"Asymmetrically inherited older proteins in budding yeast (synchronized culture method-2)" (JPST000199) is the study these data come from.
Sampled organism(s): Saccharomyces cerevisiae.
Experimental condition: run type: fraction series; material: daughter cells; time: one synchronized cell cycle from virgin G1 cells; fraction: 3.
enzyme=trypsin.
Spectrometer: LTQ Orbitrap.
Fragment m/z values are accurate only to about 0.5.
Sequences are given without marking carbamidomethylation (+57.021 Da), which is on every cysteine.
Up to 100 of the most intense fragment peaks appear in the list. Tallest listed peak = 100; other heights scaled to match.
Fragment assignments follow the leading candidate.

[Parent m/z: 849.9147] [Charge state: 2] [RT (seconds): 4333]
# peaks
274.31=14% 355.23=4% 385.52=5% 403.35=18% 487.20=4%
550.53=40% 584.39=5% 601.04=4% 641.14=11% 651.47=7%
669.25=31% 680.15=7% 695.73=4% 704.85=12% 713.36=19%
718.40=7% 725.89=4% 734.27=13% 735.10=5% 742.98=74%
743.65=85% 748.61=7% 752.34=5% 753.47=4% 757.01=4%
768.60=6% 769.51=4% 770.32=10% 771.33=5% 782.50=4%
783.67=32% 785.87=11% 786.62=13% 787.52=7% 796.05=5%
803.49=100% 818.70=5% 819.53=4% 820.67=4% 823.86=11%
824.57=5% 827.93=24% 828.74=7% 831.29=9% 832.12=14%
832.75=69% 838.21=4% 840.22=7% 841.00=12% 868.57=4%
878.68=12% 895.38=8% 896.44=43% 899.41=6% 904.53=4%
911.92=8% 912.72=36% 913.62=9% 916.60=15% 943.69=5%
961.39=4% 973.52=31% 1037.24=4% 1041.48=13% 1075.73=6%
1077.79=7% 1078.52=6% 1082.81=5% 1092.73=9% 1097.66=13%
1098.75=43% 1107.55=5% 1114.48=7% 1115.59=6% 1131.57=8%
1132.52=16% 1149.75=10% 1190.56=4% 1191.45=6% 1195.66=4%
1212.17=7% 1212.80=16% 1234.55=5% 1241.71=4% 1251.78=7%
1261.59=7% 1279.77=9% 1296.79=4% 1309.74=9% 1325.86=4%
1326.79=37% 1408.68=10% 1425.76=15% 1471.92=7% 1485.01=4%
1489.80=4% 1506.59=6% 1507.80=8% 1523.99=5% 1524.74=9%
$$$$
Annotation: 783.67 = y6 | 912.72 = y7 | 1098.75 = y9 | 1212.80 = y10 | 1326.79 = y11 | 1425.76 = y12 | 757.01 = y13++ | 274.31 = b2 | 787.52 = b7 | 916.60 = b8 | 1195.66 = y10-NH3 | 1309.74 = y11-NH3 | 584.39 = b5-NH3 | 841.00 = prec-H2O++ | 913.62 = y7 13C
Possible sequences: {"WSVNNGEENLFEVR[+6.0201]": "99%"}
Share of listed intensity explained: 20%; Bonds covered: 7 of 13; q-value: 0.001; Taxon: Saccharomyces cerevisiae; Precursor neutral mass: 1697.815 Da; Order taken from the database: G6-E7, N9-R14